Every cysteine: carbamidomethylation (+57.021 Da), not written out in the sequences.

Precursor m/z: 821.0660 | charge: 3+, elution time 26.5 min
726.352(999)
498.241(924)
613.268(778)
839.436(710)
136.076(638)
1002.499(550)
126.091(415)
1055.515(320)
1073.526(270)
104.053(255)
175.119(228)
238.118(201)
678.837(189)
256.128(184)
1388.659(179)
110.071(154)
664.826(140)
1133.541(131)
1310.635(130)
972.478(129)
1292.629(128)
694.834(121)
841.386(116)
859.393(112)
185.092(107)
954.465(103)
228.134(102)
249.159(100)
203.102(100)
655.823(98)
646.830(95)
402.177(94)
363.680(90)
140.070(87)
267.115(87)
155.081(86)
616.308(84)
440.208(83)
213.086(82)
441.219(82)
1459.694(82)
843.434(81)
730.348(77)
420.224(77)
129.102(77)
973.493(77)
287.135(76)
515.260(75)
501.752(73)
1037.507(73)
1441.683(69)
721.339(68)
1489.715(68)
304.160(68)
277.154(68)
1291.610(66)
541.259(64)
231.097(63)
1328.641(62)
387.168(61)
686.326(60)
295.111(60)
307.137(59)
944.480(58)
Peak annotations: 726.352 [y_6] | 498.241 [y_4] | 613.268 [y_5] | 839.436 [y_7] | 136.076 [imm(Y)] | 1002.499 [y_8] | 126.091 [imm(K(ac)-NH3)] | 1055.515 [b_9-H2O] | 1073.526 [b_9] | 104.053 [imm(M)] | 175.119 [y_1] | 238.118 [int(TPG-H2O)] | 256.128 [int(TPG)] | 1388.659 [y_12] | 110.071 [imm(H)] | 664.826 [b_12++] | 1133.541 [y_9] | 1310.635 [b_12-H2O] | 972.478 [b_8] | 694.834 [y_12++] | 841.386 [b_7-H2O] | 859.393 [b_7] | 954.465 [b_8-H2O] | 228.134 [int(GK[Acetyl])] | 249.159 [int(YL-CO)] | 203.102 [a_2] | 655.823 [b_12-H2O++] | 402.177 [int(TYH)] | 363.680 [y_6++] | 267.115 [int(MY-CO)] | 155.081 [int(PG)] | 213.086 [b_2-H2O] | 441.219 [y_3] | 1459.694 [b_13] | 730.348 [b_13++] | 420.224 [y_7++] | 287.135 [y_2-NH3] | 515.260 [int(TYHI)] | 501.752 [y_8++] | 1441.683 [b_13-H2O] | 721.339 [b_13-H2O++] | 1489.715 [y_13] | 304.160 [y_2] | 277.154 [int(YL)] | 1291.610 [y_11] | 541.259 [b_5-H2O] | 231.097 [b_2] | 1328.641 [b_12] | 387.168 [int(PGTM)] | 686.326 [y_12-NH3++] | 295.111 [int(MY)] | 307.137 [y_5++] | 944.480 [a_8]
Rank 1: ETGK[Acetyl]TYHITPGTMYLLDGHER
Assignment confidence: 0.99
Modifications: acetylation on K4 | Chemical formula: C108H165N29O35S | Calculated monoisotopic mass: 2460.1744 Da | Explained intensity: 90% | Taxon: Streptomyces coelicolor

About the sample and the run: Organism(s): Streptomyces coelicolor. The sample: strain: M145; material: mycelium cells; medium: TSB with 50 mM glucose; time: log phase, 2 days. The proteins were cleaved with trypsin. MS instrument: Q Exactive HF-X | fragmentation: HCD.